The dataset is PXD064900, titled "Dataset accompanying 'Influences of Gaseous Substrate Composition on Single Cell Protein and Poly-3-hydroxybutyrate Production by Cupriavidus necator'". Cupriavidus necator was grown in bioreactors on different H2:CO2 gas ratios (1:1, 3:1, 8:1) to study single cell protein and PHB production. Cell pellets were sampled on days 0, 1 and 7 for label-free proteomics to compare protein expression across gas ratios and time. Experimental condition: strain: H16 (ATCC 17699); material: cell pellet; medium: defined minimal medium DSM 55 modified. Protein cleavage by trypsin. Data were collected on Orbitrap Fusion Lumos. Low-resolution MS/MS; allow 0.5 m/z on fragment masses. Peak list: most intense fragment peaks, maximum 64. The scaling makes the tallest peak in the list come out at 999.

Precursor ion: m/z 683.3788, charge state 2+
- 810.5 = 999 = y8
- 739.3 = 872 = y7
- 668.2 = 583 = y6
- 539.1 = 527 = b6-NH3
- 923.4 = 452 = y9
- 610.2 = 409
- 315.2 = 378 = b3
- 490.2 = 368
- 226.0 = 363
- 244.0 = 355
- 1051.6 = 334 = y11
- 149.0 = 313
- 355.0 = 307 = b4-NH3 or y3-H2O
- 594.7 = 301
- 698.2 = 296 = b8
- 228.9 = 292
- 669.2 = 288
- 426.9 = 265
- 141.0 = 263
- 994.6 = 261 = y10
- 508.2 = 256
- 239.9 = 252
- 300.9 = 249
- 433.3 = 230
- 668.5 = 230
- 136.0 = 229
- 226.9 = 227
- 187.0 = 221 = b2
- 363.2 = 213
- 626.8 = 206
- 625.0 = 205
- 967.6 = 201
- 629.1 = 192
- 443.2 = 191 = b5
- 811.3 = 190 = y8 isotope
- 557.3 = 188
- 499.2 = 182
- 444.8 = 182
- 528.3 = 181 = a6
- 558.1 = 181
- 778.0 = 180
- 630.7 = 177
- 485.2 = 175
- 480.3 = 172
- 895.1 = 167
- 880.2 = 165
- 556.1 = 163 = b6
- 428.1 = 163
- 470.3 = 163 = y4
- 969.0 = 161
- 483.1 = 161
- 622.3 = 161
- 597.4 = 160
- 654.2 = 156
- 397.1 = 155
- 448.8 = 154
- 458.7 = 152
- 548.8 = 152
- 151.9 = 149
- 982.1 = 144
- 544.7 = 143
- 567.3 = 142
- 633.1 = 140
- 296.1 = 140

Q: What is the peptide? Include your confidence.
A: DAQGALAAPTPVVR
Probability correct: 99%

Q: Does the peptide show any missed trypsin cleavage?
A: Missed cleavages: none.

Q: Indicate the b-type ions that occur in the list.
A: b2, b3, b5, b6 and b8.